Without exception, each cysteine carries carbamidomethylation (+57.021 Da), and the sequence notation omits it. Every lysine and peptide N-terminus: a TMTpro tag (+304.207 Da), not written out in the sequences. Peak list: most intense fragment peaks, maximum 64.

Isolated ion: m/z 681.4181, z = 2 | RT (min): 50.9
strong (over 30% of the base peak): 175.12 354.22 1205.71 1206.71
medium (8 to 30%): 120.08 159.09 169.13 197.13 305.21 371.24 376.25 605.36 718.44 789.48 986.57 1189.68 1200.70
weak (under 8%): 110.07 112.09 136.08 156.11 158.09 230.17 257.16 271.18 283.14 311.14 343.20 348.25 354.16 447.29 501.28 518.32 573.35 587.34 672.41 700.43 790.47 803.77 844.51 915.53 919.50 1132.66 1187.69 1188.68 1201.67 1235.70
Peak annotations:
- y1, 175.12
- y4, 573.35
- y7, 844.51
- y8, 915.53
- y9, 986.57
- b1, 376.25
- b2, 447.29
- b3, 518.32
- b4, 605.36
- b5, 718.44
- b6, 789.48
- b9, 1187.69
- y1-NH3, 158.09
- y2-NH3, 271.18
- b4-H2O, 587.34
- b5-H2O, 700.43
- a1, 348.25
- parent-H2O++, 672.41
- internal AASL, 343.20
- Imm-R-NH3, 112.09
- Imm-W, 159.09
- cleaved tag, 305.21
Proposed sequence: AAASLAWVLR
Est. probability: 0.99
Other candidates: none found
Formula: C57[13C]7H105N15[15N]2O15
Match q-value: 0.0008
Taxon: Mus musculus
Precursor neutral mass: 1360.822 Da

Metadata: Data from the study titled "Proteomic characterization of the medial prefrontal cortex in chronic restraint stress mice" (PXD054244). The analysed material came from Mus musculus. The sample: material: medial prefrontal cortex. Protease used: trypsin. The instrument was Orbitrap Fusion Lumos.